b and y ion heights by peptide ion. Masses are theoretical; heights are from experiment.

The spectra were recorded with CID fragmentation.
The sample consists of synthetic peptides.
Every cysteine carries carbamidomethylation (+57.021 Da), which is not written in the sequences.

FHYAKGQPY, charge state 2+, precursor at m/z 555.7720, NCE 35
182.08 40 y1
279.13 420 y2
285.13 689 b2
407.19 10 y3
416.71 10 b7^2
448.20 240 b3
464.21 30 y4
465.24 190 b8^2
482.24 370 y8^2
519.24 80 b4
592.31 50 y5
647.33 40 b5
663.35 240 y6
704.35 30 b6
826.41 999 y7
832.41 470 b7
929.46 30 b8

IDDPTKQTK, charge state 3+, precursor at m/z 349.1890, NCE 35
229.12 70 b2
344.15 150 b3
376.22 20 y3
409.22 170 y7^2
450.23 10 b8^2
466.74 999 y8^2
504.31 20 y4
605.36 30 y5

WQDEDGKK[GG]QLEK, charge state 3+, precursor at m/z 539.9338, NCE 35
276.16 10 y2
315.15 140 b2
389.24 10 y3
430.17 30 b3
444.27 70 y6^2
472.78 829 y7^2
517.30 30 y4
530.29 140 y8^2
559.21 20 b4
594.81 90 y9^2
615.28 30 b9^2
652.33 999 y10^2
671.82 60 b10^2
674.24 160 b5
716.36 300 y11^2
736.34 190 b11^2
759.44 20 y5
859.36 10 b7

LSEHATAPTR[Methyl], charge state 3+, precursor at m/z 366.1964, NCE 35
194.12 260 y3^2
201.12 80 b2
229.64 40 y4^2
269.63 20 b5^2
290.18 60 y2
315.68 20 y6^2
320.16 50 b6^2
355.68 150 b7^2
384.21 40 y7^2
387.24 440 y3
448.73 300 y8^2
458.27 90 y4
467.22 50 b4
492.25 999 y9^2
538.26 20 b5
559.32 40 y5
630.36 20 y6
639.31 20 b6
710.35 80 b7

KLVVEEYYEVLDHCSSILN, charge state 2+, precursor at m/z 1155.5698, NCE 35
440.32 20 b4
569.37 30 b5
698.41 50 b6
809.41 20 b13^2
830.38 60 y7
861.47 70 b7
889.43 50 b14^2
932.94 70 b15^2
945.41 70 y8
976.46 100 b16^2
1024.54 210 b8
1033.00 519 b17^2
1034.98 20 y17^2
1058.49 100 y9
1089.54 999 b18^2
1091.52 50 y18^2
1252.65 170 b10
1286.60 40 y11
1365.73 130 b11
1449.67 50 y12
1480.76 120 b12
1612.73 40 y13
1617.82 40 b13
1741.77 20 y14
1777.85 20 b14
1864.88 10 b15
1870.82 20 y15
1969.88 20 y16

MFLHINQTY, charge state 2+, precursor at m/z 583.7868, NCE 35
182.08 184 y1
265.13 34 b4^2
279.12 80 b2
283.13 321 y2
392.20 46 b3
411.19 80 y3
442.73 69 b7^2
493.25 999 b8^2
525.23 103 y4
529.26 115 b4
638.31 46 y5
642.34 253 b5
756.39 207 b6
775.37 57 y6
884.44 597 b7
888.46 103 y7
985.49 551 b8
1035.53 34 y8

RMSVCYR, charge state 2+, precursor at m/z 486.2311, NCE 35
175.12 500 y1
288.15 70 b2
299.14 40 y4^2
317.64 80 b5^2
338.18 180 y2
342.66 20 y5^2
375.18 130 b3
399.18 20 b6^2
408.18 130 y6^2
474.25 679 b4
498.21 110 y3
597.28 190 y4
634.28 779 b5
684.31 519 y5
797.34 639 b6
815.35 999 y6

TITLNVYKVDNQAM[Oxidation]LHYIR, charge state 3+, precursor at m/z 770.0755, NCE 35
288.20 40 y2
316.19 40 b3
351.21 20 y5^2
424.73 10 y6^2
429.27 20 b4
451.27 80 y3
460.24 40 y7^2
467.27 10 b8^2
524.27 40 y8^2
543.31 30 b5
574.32 40 b10^2
581.30 160 y9^2
588.33 130 y4
631.34 30 b11^2
638.81 60 y10^2
642.38 60 b6
688.34 100 y11^2
695.37 70 b12^2
701.41 80 y5
730.89 40 b13^2
752.39 519 y12^2
804.41 10 b14^2
805.45 20 b7
833.92 300 y13^2
848.44 60 y6
860.95 20 b15^2
883.46 160 y14^2
919.48 60 y7
929.48 70 b16^2
933.54 40 b8
940.48 370 y15^2
997.02 270 y16^2
1011.01 40 b17^2
1032.61 50 b9
1047.54 999 y8
1067.55 50 b18^2
1147.64 60 b10
1161.58 30 y9
1261.68 20 b11
1276.61 30 y10
1375.68 10 y11

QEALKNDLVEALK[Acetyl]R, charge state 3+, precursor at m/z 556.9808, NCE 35
173.12 10 y2^2
175.12 40 y1
229.66 60 y3^2
258.11 40 b2
265.18 40 y4^2
329.15 20 b3
329.70 120 y5^2
345.22 230 y2
379.23 120 y6^2
400.20 20 b7^2
442.23 60 b4
456.74 100 b8^2
458.31 340 y3
493.29 50 y8^2
506.28 170 b9^2
529.35 999 y4
570.32 90 b5
606.32 150 b11^2
614.36 50 y10^2
658.39 480 y5
662.86 50 b12^2
670.90 40 y11^2
684.37 280 b6
706.42 100 y12^2
747.91 50 b13^2
757.46 140 y6
770.94 50 y13^2
799.39 20 b7
870.54 30 y7
912.48 70 b8
985.57 30 y8
1011.55 30 b9
1099.61 10 y9
1140.59 10 b10

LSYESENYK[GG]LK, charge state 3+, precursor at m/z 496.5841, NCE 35
147.11 10 y1
201.12 90 b2
251.67 20 y3^2
260.20 90 y2
333.20 30 y4^2
364.19 10 b3
390.22 60 y5^2
502.33 150 y3
562.78 50 y8^2
580.26 10 b5
614.78 20 b9^2
644.31 999 y9^2
665.40 90 y4
671.32 20 b10^2
687.83 629 y10^2
709.30 30 b6
779.44 60 y5
823.35 60 b7
995.52 30 y7

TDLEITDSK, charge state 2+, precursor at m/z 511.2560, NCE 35
217.08 330 b2
234.14 150 y2
330.17 180 b3
349.17 130 y3
403.22 120 y7^2
450.22 400 y4
459.21 240 b4
460.73 40 y8^2
563.30 559 y5
572.29 200 b5
673.34 80 b6
692.35 559 y6
788.37 140 b7
805.43 999 y7
875.40 20 b8
920.46 40 y8

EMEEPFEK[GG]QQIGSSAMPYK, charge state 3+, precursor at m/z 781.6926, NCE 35
261.09 40 b2
305.16 10 y5^2
310.18 30 y2
348.67 20 y6^2
390.13 60 b3
392.19 30 y7^2
407.23 270 y3
420.70 20 y8^2
477.24 40 y9^2
519.18 90 b4
538.27 160 y4
541.27 80 y10^2
567.74 70 b8^2
605.30 120 y11^2
609.31 140 y5
616.23 80 b5
631.77 110 b9^2
695.80 160 b10^2
696.34 240 y6
726.37 260 y12^2
752.34 310 b11^2
763.30 999 b6
824.37 50 b13^2
840.39 699 y8
864.42 80 y14^2
867.89 80 b14^2
892.34 140 b7
903.40 90 b15^2
912.95 579 y15^2
953.48 200 y9
968.92 130 b16^2
977.47 160 y16^2
1017.45 40 b17^2
1041.99 330 y17^2
1081.53 60 y10
1098.98 80 b18^2
1107.51 60 y18^2
1134.48 50 b8
1209.59 30 y11
1262.54 50 b9
1560.70 10 b12